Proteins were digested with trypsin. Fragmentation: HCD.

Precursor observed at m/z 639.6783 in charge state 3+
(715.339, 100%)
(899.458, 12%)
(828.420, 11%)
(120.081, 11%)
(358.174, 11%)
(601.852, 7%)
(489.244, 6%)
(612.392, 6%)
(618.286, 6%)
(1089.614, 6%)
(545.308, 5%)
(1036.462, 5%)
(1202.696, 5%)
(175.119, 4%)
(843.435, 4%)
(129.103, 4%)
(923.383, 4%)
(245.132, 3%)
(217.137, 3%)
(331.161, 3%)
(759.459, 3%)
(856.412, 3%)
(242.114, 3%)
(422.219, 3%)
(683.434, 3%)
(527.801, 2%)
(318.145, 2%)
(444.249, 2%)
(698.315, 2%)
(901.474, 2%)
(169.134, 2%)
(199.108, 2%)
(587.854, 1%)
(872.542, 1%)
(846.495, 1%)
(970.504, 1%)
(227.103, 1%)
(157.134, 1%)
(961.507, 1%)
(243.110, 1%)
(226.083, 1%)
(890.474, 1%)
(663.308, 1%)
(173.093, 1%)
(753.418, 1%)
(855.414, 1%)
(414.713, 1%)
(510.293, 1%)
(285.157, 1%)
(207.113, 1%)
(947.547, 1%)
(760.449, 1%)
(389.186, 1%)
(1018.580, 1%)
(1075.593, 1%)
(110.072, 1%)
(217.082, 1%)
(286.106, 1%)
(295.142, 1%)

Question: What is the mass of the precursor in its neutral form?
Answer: Result 1916.013 Da; calc: (m/z − 1.00728) × 3.

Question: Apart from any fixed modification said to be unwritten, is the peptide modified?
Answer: No.

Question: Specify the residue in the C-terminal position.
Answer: Residue: arginine (R).

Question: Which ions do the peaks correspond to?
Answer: y1 at 175.119, y4 at 489.244, y5 at 618.286, y6 at 715.339, y6(2+) at 358.174, y7 at 828.420, y7(2+) at 414.713, y8 at 899.458, y9 at 970.504, b2(2+) at 129.103, b6 at 612.392, b7 at 759.459, b8 at 846.495, b9 at 947.547, b10 at 1018.580, b11 at 1089.614, b11(2+) at 545.308, b12 at 1202.696, b12(2+) at 601.852, y6-NH3 at 698.315, internal-TA at 173.093, internal-PE-CO at 199.108, internal-PE at 227.103, internal-ANG at 243.110, internal-NGI at 285.157, internal-STAA at 331.161, imm(F) at 120.081

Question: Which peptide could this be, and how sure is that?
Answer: KKANGIFSTAALPENAER, probability 99%

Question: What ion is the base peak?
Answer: It is y6 at m/z 715.339: the last 6 residues (PENAER), charge 1+.

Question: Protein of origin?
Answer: Tyrosine-protein phosphatase non-receptor type 14 (PTPN14, Q15678), residues 919 to 936.